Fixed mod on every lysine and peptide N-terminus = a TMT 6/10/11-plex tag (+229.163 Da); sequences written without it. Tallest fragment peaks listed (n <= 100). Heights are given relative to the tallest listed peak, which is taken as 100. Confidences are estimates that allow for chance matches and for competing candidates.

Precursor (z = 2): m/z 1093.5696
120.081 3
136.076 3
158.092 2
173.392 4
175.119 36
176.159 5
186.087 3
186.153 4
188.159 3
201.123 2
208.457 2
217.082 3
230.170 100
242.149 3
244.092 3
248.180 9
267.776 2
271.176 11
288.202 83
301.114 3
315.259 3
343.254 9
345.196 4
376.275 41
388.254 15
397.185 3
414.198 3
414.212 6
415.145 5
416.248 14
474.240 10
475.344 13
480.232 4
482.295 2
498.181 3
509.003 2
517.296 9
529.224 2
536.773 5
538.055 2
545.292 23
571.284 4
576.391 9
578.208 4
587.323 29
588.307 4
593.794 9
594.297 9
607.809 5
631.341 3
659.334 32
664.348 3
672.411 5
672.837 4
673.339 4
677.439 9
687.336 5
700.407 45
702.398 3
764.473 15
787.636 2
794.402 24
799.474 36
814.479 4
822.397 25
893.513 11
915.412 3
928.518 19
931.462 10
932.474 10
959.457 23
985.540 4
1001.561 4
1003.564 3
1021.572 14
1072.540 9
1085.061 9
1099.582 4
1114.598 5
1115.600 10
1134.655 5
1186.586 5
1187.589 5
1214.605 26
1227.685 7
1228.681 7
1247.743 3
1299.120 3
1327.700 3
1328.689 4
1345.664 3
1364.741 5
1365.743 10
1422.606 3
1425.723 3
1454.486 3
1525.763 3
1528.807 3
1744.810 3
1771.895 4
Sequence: WENYHLNWLLGQDIR (prob. 99%)
Intensity explained: 52%
Precursor neutral mass: 2185.125 Da
Annotation: 136.08 imm. Y, 158.09 y1-NH3, 175.12 y1, 230.17 tag ion, 271.18 y2-NH3, 288.20 y2, 301.11 int GQD, 388.25 a1, 414.20 int LGQD, 414.21 int YHL, 416.25 b1, 517.30 a2, 545.29 b2, 571.28 y5-NH3, 588.31 y5, 593.79 b7^2, 594.30 b7^2 13C, 631.34 a3, 659.33 b3, 794.40 a4, 814.48 y7, 822.40 b4, 931.46 a5, 932.47 a5 13C, 959.46 b5, 1072.54 b6, 1085.06 parent-NH3^2, 1114.60 y9, 1186.59 b7, 1187.59 b7 13C, 1227.69 y10, 1228.68 y10 13C, 1364.74 y11

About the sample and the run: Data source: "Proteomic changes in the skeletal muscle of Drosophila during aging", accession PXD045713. Sample species: Drosophila melanogaster. Experimental condition: run type: fraction series; strain: w1118; material: thorax (skeletal muscle), male; mixed conditions: age 1 week and 8 weeks; fraction: 8. Peptides were generated by digestion with trypsin. Mass spectrometer: Orbitrap Fusion. Fragmentation method: HCD.